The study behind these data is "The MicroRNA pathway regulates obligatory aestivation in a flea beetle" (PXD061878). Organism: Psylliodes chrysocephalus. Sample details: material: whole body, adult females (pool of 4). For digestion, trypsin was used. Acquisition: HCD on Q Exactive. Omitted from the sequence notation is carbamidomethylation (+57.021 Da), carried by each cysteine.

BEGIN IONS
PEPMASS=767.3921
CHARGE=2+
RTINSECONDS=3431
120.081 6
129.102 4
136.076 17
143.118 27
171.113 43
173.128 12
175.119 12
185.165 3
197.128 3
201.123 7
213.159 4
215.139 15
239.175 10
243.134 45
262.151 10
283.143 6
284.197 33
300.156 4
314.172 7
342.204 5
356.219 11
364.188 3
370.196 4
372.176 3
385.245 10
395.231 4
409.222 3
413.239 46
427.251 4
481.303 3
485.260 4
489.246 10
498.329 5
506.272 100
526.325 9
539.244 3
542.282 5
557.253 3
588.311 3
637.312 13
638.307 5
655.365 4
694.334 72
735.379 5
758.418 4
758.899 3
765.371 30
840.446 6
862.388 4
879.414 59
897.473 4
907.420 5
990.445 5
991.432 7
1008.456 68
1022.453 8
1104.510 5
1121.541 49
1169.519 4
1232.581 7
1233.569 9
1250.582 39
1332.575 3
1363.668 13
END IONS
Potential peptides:
1) AVIELENAGMPFSR: very strong
Calculated monoisotopic mass: 1532.7657 Da
Source protein: Succinate dehydrogenase [ubiquinone] flavoprotein subunit, mitochondrial (PSYICH_LOCUS6849, A0A9P0CTY8)
Protein's organism: Psylliodes chrysocephalus
Precursor neutral mass: 1532.770 Da
Residues the ladder does not order: A1-V2
Annotation:
  120.081 Imm-F
  143.118 a2
  171.113 b2
  175.119 y1
  185.165 internal VI-CO
  213.159 internal VI
  215.139 internal IE-CO
  243.134 internal IE
  262.151 y2
  284.197 b3
  342.204 internal VIE
  356.219 internal IEL
  372.176 internal ELE
  385.245 a4
  395.231 b4-H2O
  409.222 y3
  413.239 b4
  485.260 internal IELE
  489.246 y4-NH3
  498.329 a5
  506.272 y4
  526.325 b5
  637.312 y5
  655.365 b6
  694.334 y6
  765.371 y7
  840.446 b8
  862.388 y8-NH3
  879.414 y8
  897.473 b9
  990.445 y9-H2O
  991.432 y9-NH3
  1008.456 y9
  1104.510 y10-NH3
  1121.541 y10
  1232.581 y11-H2O
  1250.582 y11
  1363.668 y12
Probably mixed in: SIYFDGDFGDQIR (2+, m/z 766.85): b2 201.123, b3 364.188, y5 588.311, y6 735.379, y9 1022.453, y10 1169.519